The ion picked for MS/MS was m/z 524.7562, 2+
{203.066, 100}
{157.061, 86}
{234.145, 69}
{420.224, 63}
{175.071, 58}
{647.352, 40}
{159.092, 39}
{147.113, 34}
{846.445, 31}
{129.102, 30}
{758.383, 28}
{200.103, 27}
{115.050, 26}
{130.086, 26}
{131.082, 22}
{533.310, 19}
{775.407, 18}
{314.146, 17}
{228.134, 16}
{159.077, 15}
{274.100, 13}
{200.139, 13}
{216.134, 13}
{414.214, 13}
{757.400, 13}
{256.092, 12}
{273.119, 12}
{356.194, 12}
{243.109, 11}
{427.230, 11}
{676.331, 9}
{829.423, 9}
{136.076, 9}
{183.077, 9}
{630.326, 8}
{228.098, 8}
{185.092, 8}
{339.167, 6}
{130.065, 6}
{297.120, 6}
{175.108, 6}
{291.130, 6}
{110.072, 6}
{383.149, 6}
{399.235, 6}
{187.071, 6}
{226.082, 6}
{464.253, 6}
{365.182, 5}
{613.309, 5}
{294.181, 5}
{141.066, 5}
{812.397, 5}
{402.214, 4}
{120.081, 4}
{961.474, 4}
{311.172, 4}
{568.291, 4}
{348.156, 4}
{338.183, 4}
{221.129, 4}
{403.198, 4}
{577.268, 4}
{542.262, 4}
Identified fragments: [(147.113, "y1 +K"), (234.145, "y2 +S"), (420.224, "y3 +W"), (533.310, "y4 +L"), (647.352, "y5 +N"), (775.407, "y6 +Q"), (846.445, "y7 +A"), (961.474, "y8 +D"), (203.066, "b2 +SD"), (274.100, "b3 +A"), (129.102, "y1-H2O"), (130.086, "y1-NH3"), (216.134, "y2-H2O"), (402.214, "y3-H2O"), (403.198, "y3-NH3"), (630.326, "y5-NH3"), (757.400, "y6-H2O"), (758.383, "y6-NH3"), (829.423, "y7-NH3"), (256.092, "b3-H2O"), (175.071, "a2"), (159.077, "int. DA-CO"), (187.071, "int. DA"), (200.103, "int. AQ"), (200.139, "int. NL-CO"), (228.134, "int. NL"), (243.109, "int. QN"), (314.146, "int. AQN"), (356.194, "int. QNL"), (414.214, "int. NLW"), (427.230, "int. AQNL"), (159.092, "W immonium")]
Likeliest peptide: SDAQNLWSK
Estimated confidence: near certain
Chemical formula: C45H69N13O16; Mass error: -0.6 ppm; Explained intensity: 72%; Observed mass: 1047.498 Da

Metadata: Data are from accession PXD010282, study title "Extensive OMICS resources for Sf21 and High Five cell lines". Organisms in this study: Spodoptera frugiperda and Trichoplusia ni. Conditions of this sample: strain: Sf21; material: cells; extract: tryptic peptides, high pH reversed-phase prefractionated; method: MaxQuant Andromeda peak list, HCD FTMS. Proteins were subjected to digestion with trypsin. Where isotope peaks gave a fragment's charge, it was converted to its singly charged m/z.